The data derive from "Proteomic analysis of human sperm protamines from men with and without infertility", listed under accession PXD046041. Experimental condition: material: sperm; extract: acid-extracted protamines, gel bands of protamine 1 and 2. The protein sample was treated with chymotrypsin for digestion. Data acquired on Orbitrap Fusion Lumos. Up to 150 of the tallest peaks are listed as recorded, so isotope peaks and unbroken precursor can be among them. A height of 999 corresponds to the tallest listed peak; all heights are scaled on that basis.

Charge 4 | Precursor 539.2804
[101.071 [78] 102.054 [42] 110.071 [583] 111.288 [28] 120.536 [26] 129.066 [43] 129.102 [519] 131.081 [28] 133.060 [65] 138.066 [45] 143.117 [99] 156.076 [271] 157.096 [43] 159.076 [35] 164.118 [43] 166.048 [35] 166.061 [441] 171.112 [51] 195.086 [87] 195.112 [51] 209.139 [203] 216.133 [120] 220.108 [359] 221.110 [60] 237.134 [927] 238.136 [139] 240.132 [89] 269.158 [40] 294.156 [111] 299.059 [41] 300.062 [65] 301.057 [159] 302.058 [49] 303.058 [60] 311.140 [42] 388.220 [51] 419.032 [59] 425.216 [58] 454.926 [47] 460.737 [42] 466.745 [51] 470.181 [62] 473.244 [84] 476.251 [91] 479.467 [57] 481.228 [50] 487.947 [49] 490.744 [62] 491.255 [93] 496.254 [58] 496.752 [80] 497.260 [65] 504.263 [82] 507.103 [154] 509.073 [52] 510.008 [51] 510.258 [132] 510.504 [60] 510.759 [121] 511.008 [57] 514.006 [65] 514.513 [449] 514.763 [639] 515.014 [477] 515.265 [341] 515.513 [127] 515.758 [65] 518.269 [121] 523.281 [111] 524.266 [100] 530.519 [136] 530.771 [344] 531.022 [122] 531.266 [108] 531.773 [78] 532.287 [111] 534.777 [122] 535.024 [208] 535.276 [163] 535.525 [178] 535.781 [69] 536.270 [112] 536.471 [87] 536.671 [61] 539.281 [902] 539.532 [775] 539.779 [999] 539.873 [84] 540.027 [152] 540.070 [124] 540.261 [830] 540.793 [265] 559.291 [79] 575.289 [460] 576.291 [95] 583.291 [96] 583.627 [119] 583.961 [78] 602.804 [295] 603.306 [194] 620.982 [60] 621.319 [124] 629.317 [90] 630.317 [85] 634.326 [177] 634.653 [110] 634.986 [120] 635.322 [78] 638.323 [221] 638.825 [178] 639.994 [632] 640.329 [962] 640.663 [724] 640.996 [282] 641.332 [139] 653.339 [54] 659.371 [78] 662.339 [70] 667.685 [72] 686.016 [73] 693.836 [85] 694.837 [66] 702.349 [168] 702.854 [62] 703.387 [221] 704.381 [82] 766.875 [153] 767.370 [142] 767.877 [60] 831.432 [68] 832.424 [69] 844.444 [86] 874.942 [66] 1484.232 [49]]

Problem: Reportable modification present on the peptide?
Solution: No, nothing to report.

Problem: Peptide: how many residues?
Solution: The peptide is 22 residues long.

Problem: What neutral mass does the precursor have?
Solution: 2153.092 Da. Working: subtract the proton mass 1.00728 from the m/z, then multiply by 4.

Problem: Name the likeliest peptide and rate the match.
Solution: VHGLSKEQASASGAQKGRTQGG
Reliability: firm
Other contenders: none found

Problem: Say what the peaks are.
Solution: 539.78 [prec++++ 2nd isotope], 640.33 [y(20)+++ isotope], 237.13 [b(2)+], 539.28 [prec++++], 539.53 [prec++++ isotope], 640.66 [y(20)+++ 2nd isotope], 514.76 [y(11)-H2O++], 639.99 [y(20)+++], 110.07 [Imm-H], 575.29 [y(6)+], 514.51 [y(21)++++], 515.27 [y(11)-H2O++ isotope], 602.80 [y(13)++], 641.00 [y(20)+++ 3rd isotope], 638.32 [y(14)++], 703.39 [y(7)+], 535.02 [prec-NH3++++], 209.14 [a(2)+], 603.31 [y(13)++ isotope], 535.53 [prec-NH3++++ 2nd isotope], 638.83 [y(14)++ isotope], 702.35 [y(15)++], 535.28 [prec-NH3++++ isotope], 766.88 [y(16)++], 540.03 [prec++++ 3rd isotope], 767.37 [y(16)++ isotope], 238.14 [b(2)+ isotope], 510.26 [b(10)-H2O++], 621.32 [y(19)+++ isotope], 534.78 [prec-H2O++++], 518.27 [y(5)+], 510.76 [b(10)-H2O++ isotope], 216.13 [SK internal], 583.63 [y(18)+++ isotope], 294.16 [b(3)+], 143.12 [GL-CO internal], 583.29 [y(18)+++], 576.29 [y(6)+ isotope], 629.32 [y(14)-H2O++], 195.09 [HG internal], 693.84 [y(15)-NH3++], 559.29 [y(12)++], 101.07 [Imm-Q], 583.96 [y(18)+++ 2nd isotope], 662.34 [b(14)++], 831.43 [y(8)+], 133.06 [y(2)+], 702.85 [y(15)++ isotope], 620.98 [y(19)+++], 767.88 [y(16)++ 2nd isotope], 653.34 [b(14)-H2O++], 466.75 [b(9)-H2O++], 171.11 [GL internal], 129.07 [GA internal], 102.05 [Imm-E], 159.08 [AS internal], 131.08 [AS-CO internal]